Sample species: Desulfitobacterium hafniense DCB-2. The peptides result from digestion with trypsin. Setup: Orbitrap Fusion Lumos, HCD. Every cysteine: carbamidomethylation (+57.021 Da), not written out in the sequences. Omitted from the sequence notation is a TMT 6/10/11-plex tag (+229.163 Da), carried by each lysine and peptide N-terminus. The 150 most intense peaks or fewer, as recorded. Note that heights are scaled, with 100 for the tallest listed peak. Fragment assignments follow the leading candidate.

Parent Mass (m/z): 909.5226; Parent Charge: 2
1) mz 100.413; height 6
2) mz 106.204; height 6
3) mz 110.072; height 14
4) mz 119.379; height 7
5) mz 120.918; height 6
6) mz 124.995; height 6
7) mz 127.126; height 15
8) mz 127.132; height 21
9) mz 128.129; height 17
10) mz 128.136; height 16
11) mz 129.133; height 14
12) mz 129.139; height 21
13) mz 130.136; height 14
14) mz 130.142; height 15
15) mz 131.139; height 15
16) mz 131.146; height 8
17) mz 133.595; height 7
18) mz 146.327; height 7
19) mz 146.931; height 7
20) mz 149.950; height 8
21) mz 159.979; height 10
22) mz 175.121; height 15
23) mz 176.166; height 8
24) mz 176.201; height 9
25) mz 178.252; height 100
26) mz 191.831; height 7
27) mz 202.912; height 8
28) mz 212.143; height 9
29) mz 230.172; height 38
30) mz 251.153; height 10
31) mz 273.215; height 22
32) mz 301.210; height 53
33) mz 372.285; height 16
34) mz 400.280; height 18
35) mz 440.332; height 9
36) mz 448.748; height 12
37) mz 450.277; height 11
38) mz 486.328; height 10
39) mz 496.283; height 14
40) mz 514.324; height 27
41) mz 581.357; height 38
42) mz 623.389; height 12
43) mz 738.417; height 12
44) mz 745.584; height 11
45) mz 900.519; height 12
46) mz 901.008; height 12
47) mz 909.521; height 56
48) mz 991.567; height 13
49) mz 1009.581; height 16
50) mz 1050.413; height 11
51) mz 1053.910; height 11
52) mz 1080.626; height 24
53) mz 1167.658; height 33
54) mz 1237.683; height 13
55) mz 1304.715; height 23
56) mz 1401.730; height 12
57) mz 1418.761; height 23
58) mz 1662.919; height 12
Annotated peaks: 175.121 = y1 +R, 581.357 = y5, 1080.626 = y10, 1167.658 = y11 +S, 1304.715 = y12 +H, 1418.761 = y13 +N, 301.210 = b1 +A, 400.280 = b2 +V, 514.324 = b3 +N, 738.417 = b5 +HS, 448.748 = b7 2+ +AS, 1009.581 = b8 +L, 1237.683 = b10 +VE, 1401.730 = y13-NH3, 991.567 = b8-H2O, 496.283 = b8-H2O 2+, 273.215 = a1, 372.285 = a2, 486.328 = a3, 900.519 = p-H2O 2+, 901.008 = p-NH3 2+, 909.521 = p 2+, 251.153 = int HL, 110.072 = H immonium, 230.172 = tag ion, 127.126 = tag reporter, 127.132 = tag reporter, 128.129 = tag reporter, 128.136 = tag reporter, 129.133 = tag reporter, 129.139 = tag reporter, 130.136 = tag reporter, 130.142 = tag reporter, 131.139 = tag reporter, 131.146 = tag reporter
Leading candidate: AVNHSASLVEHLGVR
Posterior probability: 99%
Formula: C76[13C]4H133N24[15N]O23
Calculated mass: 1817.0111 Da
Mass error: +10.8 ppm
Bond coverage: 9 of 14
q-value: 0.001
Protein match: Methyl-accepting chemotaxis sensory transducer with Cache sensor (Dhaf_0079, B8FY43)
Protein positions: 386-400